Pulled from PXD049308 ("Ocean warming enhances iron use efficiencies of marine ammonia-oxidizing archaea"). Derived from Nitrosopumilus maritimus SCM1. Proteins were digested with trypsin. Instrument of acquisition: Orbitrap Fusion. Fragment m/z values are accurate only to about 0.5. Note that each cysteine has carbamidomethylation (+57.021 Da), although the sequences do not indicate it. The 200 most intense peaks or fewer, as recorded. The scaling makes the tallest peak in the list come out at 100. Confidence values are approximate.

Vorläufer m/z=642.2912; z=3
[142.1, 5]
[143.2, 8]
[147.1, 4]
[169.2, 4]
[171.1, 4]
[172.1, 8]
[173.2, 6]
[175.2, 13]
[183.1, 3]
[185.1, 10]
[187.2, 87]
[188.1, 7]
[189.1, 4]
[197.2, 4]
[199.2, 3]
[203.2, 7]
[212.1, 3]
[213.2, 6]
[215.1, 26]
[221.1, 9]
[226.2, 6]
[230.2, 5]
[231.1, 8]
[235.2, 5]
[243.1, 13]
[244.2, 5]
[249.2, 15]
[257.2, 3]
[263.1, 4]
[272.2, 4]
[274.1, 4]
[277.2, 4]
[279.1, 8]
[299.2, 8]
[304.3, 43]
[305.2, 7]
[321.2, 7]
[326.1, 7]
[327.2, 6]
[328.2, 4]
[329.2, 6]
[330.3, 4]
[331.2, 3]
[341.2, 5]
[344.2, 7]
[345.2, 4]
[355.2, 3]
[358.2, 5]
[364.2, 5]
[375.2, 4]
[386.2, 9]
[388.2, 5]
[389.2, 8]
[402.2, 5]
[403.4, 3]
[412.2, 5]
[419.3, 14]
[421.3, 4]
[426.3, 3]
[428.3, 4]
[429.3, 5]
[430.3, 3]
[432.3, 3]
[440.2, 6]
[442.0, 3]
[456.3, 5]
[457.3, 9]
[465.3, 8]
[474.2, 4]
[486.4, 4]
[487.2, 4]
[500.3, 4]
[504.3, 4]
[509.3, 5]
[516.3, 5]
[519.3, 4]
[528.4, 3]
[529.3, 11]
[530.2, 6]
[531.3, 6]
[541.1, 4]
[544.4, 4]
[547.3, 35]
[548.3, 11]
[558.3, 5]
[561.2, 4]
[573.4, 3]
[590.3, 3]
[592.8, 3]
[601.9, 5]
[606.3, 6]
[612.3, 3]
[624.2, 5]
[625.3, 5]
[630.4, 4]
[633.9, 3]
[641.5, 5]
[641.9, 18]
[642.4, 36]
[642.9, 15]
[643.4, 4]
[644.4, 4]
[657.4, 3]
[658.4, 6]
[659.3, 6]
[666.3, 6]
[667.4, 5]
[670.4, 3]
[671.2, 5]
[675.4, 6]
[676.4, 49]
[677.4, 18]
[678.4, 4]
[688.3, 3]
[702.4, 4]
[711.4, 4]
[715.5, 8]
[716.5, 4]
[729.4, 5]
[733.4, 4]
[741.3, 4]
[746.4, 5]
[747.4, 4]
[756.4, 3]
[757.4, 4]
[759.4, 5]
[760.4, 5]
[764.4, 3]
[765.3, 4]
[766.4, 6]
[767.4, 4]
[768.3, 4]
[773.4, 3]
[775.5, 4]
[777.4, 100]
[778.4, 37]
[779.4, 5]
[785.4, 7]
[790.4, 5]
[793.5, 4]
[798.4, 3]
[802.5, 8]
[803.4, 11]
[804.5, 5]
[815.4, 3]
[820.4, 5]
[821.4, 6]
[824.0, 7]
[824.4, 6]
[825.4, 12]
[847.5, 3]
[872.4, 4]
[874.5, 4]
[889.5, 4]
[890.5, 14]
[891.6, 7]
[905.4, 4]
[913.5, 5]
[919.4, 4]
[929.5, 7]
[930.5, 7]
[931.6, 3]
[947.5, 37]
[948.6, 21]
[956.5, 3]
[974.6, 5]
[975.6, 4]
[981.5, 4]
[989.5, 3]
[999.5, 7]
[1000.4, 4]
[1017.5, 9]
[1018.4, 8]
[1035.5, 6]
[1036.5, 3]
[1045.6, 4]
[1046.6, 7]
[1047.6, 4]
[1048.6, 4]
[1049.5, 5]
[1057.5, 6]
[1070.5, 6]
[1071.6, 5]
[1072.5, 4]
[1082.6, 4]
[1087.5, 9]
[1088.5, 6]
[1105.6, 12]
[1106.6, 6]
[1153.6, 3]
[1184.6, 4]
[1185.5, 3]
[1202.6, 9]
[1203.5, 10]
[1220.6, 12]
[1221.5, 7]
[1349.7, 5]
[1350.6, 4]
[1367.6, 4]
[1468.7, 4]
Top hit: DVNGATFDGTGLTEQDER
Estimated probability: 99%
Lower-ranked matches: nothing close
Modifications: none
Chemical formula: C78H121N23O34
Error: +3.7 ppm
Intensity explained: 43%
Cleavages seen: 15 of 17
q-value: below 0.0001
Protein: 4Fe-4S ferredoxin iron-sulfur binding domain protein (Nmar_0239, A9A307)
Location: 100-117
Organism: Nitrosopumilus maritimus
Residues whose order the peaks leave open: D1-V2, G9-T10
Fragment matches: y1 at 175.2 | a2 at 187.2 | b2 at 215.1 | y2 at 304.3 | b3 at 329.2 | b4 at 386.2 | y3 at 419.3 | b5 at 457.3 | y4-H2O at 529.3 | y4 at 547.3 | y4 13C at 548.3 | b6 at 558.3 | y5 at 676.4 | y5 13C at 677.4 | y6 at 777.4 | y6 13C at 778.4 | b16-H2O++ or b8-H2O at 802.5 | b8-NH3 at 803.4 | b8-NH3 13C at 804.5 | b8 at 820.4 | y7 at 890.5 | y7 13C at 891.6 | y8 at 947.5 | y8 13C at 948.6 | b11-H2O at 1017.5 | b11 at 1035.5 | b11 13C at 1036.5 | y10 at 1105.6 | y10 13C at 1106.6 | y11-H2O at 1202.6 | y11 at 1220.6 | y11 13C at 1221.5 | y12 at 1367.6 | y13 at 1468.7